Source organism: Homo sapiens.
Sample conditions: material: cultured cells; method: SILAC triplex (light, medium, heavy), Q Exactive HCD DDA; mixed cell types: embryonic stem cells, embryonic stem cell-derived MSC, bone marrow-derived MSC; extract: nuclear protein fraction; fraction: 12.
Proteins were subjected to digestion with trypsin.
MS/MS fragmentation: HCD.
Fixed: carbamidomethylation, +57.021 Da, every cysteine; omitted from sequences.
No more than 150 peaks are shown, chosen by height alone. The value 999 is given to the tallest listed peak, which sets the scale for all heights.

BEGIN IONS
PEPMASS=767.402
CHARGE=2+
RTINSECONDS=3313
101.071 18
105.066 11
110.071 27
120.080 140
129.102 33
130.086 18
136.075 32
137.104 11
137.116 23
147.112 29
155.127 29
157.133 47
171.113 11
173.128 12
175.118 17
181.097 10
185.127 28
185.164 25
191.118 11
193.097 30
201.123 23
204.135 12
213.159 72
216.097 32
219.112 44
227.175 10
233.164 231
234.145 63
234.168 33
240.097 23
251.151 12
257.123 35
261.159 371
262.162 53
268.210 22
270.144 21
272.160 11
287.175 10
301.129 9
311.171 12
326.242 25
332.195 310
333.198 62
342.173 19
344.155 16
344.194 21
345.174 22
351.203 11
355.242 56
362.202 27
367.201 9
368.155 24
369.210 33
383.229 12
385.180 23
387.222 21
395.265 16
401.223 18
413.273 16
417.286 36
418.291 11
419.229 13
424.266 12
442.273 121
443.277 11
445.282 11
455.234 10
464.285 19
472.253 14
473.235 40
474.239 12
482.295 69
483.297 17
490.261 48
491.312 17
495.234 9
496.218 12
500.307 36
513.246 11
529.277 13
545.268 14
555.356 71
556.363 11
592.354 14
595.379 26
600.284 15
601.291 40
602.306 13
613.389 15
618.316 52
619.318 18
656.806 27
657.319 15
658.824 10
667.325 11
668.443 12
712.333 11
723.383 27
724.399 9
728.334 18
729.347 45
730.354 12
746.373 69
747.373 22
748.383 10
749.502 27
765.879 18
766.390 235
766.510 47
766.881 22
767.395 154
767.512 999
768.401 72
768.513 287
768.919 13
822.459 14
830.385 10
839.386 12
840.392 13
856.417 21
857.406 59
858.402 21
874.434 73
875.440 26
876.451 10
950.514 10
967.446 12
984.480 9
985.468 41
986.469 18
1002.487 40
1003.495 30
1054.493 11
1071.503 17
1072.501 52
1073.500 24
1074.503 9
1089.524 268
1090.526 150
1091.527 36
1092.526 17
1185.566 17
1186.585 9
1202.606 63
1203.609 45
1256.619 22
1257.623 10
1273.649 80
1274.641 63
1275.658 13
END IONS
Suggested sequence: IFAISQQQQQQSK
Est. probability: 99%
Modifications: none
Elemental formula: C66H108N20O22
Backbone bonds with an ion: 11 of 12
From protein: Dermatan-sulfate epimerase (DSE, Q9UL01)
Position in protein: 793-805
Residues whose order the peaks leave open: I1-F2
Peak labels: 147.112 [y1], 234.145 [y2], 362.202 [y3], 490.261 [y4], 618.316 [y5], 746.373 [y6], 874.434 [y7], 1002.487 [y8], 1089.524 [y9], 545.268 [y9(2+)], 1202.606 [y10], 1273.649 [y11], 261.159 [b2], 332.195 [b3], 445.282 [b4], 129.102 [y1-H2O], 130.086 [y1-NH3], 344.194 [y3-H2O], 345.174 [y3-NH3], 472.253 [y4-H2O], 473.235 [y4-NH3], 601.291 [y5-NH3], 729.347 [y6-NH3], 856.417 [y7-H2O], 857.406 [y7-NH3], 984.480 [y8-H2O], 985.468 [y8-NH3], 1071.503 [y9-H2O], 1072.501 [y9-NH3], 1185.566 [y10-NH3], 1256.619 [y11-NH3], 233.164 [a2], 417.286 [a4], 157.133 [AI-CO internal], 173.128 [IS-CO internal], 185.127 [AI internal], 191.118 [FA-CO internal], 201.123 [IS internal], 216.097 [SQ internal], 219.112 [FA internal], 257.123 [QQ internal], 272.160 [AIS internal], 344.155 [SQQ internal], 385.180 [QQQ internal], 419.229 [FAIS internal], 101.071 [immonium Q], 120.080 [immonium F], 234.168 [a2 iso1], 262.162 [b2 iso1], 333.198 [b3 iso1], 418.291 [a4 iso1], 474.239 [y4-NH3 iso1], 619.318 [y5 iso1], 730.354 [y6-NH3 iso1], 747.373 [y6 iso1], 748.383 [y6 iso2], 858.402 [y7-NH3 iso1], 875.440 [y7 iso1], 876.451 [y7 iso2], 986.469 [y8-NH3 iso1], 1003.495 [y8 iso1], 1073.500 [y9-NH3 iso1], 1074.503 [y9-NH3 iso2], 1090.526 [y9 iso1], 1091.527 [y9 iso2], 1092.526 [y9 iso3], 1203.609 [y10 iso1], 1257.623 [y11-NH3 iso1]